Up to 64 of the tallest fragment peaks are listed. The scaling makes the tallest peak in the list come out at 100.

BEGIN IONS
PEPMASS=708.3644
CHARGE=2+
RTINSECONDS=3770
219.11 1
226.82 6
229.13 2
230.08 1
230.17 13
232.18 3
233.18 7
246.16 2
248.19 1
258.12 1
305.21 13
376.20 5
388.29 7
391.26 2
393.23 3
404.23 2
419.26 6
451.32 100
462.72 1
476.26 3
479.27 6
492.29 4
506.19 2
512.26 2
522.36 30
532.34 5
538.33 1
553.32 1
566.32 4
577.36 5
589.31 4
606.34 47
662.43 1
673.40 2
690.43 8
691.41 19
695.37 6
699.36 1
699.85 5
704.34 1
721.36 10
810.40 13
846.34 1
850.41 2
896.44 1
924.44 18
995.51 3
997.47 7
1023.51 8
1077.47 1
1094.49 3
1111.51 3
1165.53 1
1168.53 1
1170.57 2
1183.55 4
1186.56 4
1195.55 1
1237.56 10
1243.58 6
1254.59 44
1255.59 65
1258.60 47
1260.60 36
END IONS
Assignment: [TMTpro]-NFEDNVFAR (0.99)
Modified residues: a TMTpro tag on the N-terminus
Elemental formula: C57[13C]7H95N15[15N]2O19
Calculated mass: 1414.7166 Da
Backbone bonds with an ion: 7 of 8
From protein: DUF4340 domain-containing protein (Bd1026, Q6MP40)
Protein positions: 139-147
Neutral mass: 1414.714 Da
Residues whose order the peaks leave open: A8-R9
Matched peaks: y2-NH3 = 229.13, y2 = 246.16, intact tag = 305.21, y3-NH3 = 376.20, a1 = 391.26, y3 = 393.23, b1 = 419.26, y4 = 492.29, int. FEDN = 506.19, a2 = 538.33, b2 = 566.32, y5-NH3 = 589.31, y5 = 606.34, b3 = 695.37, precursor-H2O++ = 699.36, precursor-NH3++ = 699.85, y6-NH3 = 704.34, y6 = 721.36, b4 = 810.40, y7 = 850.41, a5 = 896.44, b5 = 924.44, a6 = 995.51, y8 = 997.47, b6 = 1023.51, b7 = 1170.57

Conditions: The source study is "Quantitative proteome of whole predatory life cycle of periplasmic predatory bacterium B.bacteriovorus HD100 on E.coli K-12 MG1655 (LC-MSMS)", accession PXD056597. Organism(s): Bdellovibrio bacteriovorus HD100. Sample conditions: strain: HD100 and K-12 MG1655; material: cell pellet; genotype: wild type; medium: Ca/HEPES buffer. The proteins underwent trypsin digestion. Analysis was carried out on Orbitrap Fusion Lumos.